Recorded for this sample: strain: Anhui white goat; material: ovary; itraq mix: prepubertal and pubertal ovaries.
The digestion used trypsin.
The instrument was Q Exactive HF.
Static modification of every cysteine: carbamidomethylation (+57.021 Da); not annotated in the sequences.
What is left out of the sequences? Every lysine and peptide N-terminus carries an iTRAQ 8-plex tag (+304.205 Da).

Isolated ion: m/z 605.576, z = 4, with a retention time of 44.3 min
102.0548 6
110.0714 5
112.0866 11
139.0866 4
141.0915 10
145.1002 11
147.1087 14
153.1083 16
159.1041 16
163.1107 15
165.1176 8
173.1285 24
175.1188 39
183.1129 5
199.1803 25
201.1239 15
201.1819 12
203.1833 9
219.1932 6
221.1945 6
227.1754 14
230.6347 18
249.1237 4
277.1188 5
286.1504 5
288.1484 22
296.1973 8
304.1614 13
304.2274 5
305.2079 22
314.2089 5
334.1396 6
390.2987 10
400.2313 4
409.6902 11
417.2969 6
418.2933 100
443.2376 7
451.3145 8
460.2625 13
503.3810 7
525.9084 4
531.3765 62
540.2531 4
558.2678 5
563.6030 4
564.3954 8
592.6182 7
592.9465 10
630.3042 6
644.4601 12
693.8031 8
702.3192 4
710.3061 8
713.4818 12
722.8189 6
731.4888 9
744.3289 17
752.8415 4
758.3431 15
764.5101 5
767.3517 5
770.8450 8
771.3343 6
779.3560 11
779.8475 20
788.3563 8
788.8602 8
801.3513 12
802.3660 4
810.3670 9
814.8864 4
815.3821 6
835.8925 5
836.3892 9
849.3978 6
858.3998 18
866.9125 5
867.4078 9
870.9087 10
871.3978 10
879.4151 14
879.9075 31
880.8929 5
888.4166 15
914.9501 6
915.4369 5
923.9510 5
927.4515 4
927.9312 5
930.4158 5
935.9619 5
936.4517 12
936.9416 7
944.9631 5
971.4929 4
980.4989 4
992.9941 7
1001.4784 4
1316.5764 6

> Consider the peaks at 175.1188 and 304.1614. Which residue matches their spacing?
Subtraction gives 129.0426, which matches the residue mass of glutamate (E) (129.0426).

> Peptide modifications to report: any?
No, none to report.

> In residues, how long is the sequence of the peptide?
Residue count: 19.

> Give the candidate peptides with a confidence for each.
ILISLATGNREEGGEDRER, very high, 99%

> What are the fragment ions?
175.1188 y1; 304.1614 y2; 460.2625 y3; 230.6347 y3++; 288.1484 y4++; 409.6902 y7++; 702.3192 y12++; 752.8415 y13++; 788.3563 y14++; 525.9084 y14+++; 563.6030 y15+++; 888.4166 y16++; 592.6182 y16+++; 944.9631 y17++; 630.3042 y17+++; 418.2933 b1; 531.3765 b2; 644.4601 b3; 731.4888 b4; 286.1504 y2-H2O; 443.2376 y3-NH3; 558.2678 y4-NH3; 744.3289 y6-NH3; 801.3513 y7-NH3; 693.8031 y12-NH3++; 779.3560 y14-H2O++; 779.8475 y14-NH3++; 835.8925 y15-H2O++; 836.3892 y15-NH3++; 879.4151 y16-H2O++; 879.9075 y16-NH3++; 935.9619 y17-H2O++; 936.4517 y17-NH3++; 992.9941 y18-NH3++; 713.4818 b4-H2O; 390.2987 a1; 503.3810 a2; 173.1285 int(IS-CO); 183.1129 int(IS-H2O); 199.1803 int(LI-CO); 201.1239 int(IS); 227.1754 int(LI); 296.1973 int(LIS-H2O); 314.2089 int(LIS); 102.0548 immonium E; 112.0866 immonium R-NH3; 788.8602 y14++ 13C

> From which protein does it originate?
Annexin (A0A8C2RM88), residues 578 to 596; number of other genes with the same peptide: 2.

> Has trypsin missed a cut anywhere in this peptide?
It contains 2, located after R10 and R17.

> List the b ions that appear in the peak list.
b1, b2, b3 and b4.